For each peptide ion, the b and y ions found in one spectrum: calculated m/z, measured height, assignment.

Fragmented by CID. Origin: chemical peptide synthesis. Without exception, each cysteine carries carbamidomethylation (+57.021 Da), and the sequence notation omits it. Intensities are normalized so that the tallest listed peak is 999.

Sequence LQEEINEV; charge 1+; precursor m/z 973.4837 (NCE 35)
361.172;20 y3
371.193;30 b3
474.256;30 y4
500.235;190 b4
603.298;40 y5
613.319;330 b5
727.362;230 b6
732.341;130 y6
856.405;999 b7
860.400;30 y7

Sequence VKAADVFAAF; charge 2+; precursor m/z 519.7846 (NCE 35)
166.086;260 y1
228.171;40 b2
237.123;220 y2
243.140;40 b5++
299.208;50 b3
308.160;70 y3
370.245;80 b4
401.727;140 b8++
437.245;330 b9++
455.229;390 y4
470.250;10 y9++
485.272;110 b5
554.297;50 y5
584.340;500 b6
669.324;60 y6
731.409;230 b7
802.446;529 b8
811.398;100 y8
873.483;999 b9
939.493;10 y9

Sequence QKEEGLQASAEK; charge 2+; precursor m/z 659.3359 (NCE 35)
595.307;333 y11++
633.320;333 y6
803.426;666 y8
932.468;333 y9
1061.511;999 y10

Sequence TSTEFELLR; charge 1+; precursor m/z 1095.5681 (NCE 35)
401.287;250 y3
530.330;130 y4
566.246;30 b5
677.398;999 y5
695.288;60 b6
806.441;90 y6
808.372;100 b7
907.488;160 y7
921.456;70 b8
994.520;90 y8

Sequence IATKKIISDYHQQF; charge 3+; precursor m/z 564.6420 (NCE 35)
166.086;43 y1
185.128;64 b2
294.145;64 y2
361.666;21 y5++
384.771;43 b7++
419.180;21 y6++
422.203;64 y3
462.696;21 y7++
485.800;319 b9++
519.238;64 y8++
542.366;106 b5
635.861;808 b11++
639.828;64 y10++
655.450;149 b6
699.891;468 b12++
703.875;128 y11++
722.326;191 y5
754.399;999 y12++
763.920;787 b13++
768.534;64 b7
789.917;468 y13++
837.353;64 y6
924.385;213 y7
1037.469;21 y8

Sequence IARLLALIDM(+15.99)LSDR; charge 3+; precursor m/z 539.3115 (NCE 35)
171.118;10 b3++
175.119;20 y1
185.128;30 b2
227.660;50 b4++
245.635;20 y4++
284.202;40 b5++
290.146;100 y2
319.152;70 y5++
341.230;50 b3
376.263;529 b7++
377.178;719 y3
432.805;919 b8++
454.314;90 b4
489.750;140 y8++
490.262;669 y4
525.268;380 y9++
563.836;470 b10++
567.398;110 b5
581.810;30 y10++
620.378;390 b11++
637.297;180 y5
638.435;290 b6
663.894;190 b12++
716.403;60 y12++
721.408;60 b13++
751.519;569 b7
752.324;999 y6
864.603;260 b8
865.408;270 y7
978.492;20 y8
979.630;50 b9
1126.665;30 b10

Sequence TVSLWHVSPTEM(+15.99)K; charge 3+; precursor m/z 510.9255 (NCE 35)
201.123;50 b2
565.769;40 y9++
621.291;10 y5
622.311;20 y10++
665.827;999 y11++
708.323;20 y6